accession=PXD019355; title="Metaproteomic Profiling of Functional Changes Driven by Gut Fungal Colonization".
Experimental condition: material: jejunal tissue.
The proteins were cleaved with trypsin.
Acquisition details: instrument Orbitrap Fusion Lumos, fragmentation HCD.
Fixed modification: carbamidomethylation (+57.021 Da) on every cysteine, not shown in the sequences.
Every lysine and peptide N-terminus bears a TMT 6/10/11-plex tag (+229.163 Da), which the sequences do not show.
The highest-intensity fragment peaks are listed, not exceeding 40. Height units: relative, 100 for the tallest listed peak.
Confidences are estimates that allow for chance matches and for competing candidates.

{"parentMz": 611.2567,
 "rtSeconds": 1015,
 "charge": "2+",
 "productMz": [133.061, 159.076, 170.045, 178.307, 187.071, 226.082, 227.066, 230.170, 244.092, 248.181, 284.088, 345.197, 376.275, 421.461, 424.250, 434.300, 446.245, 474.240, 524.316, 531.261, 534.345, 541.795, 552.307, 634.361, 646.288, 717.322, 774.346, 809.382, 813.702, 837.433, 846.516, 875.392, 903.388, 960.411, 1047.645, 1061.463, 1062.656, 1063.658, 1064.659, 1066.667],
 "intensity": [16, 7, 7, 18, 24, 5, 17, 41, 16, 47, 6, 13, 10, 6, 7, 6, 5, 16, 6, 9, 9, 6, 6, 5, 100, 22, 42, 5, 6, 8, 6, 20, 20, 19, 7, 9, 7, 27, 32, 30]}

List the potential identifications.
#1 DEGDAGEGEN (99%)

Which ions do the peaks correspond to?
y1	133.061
int EG-CO	159.076
int EG	187.071
intact tag	230.170
y2-H2O	244.092
b1	345.197
a2	446.245
b2	474.240
b3	531.261
b4	646.288
b5	717.322
b6	774.346
a7	875.392
b7	903.388
b8	960.411

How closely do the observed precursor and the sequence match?
Computed m/z 611.2571, giving -0.6 ppm error.

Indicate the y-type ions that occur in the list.
y1.

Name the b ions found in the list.
b1, b2, b3, b4, b5, b6, b7 and b8.

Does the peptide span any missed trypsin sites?
Zero missed sites.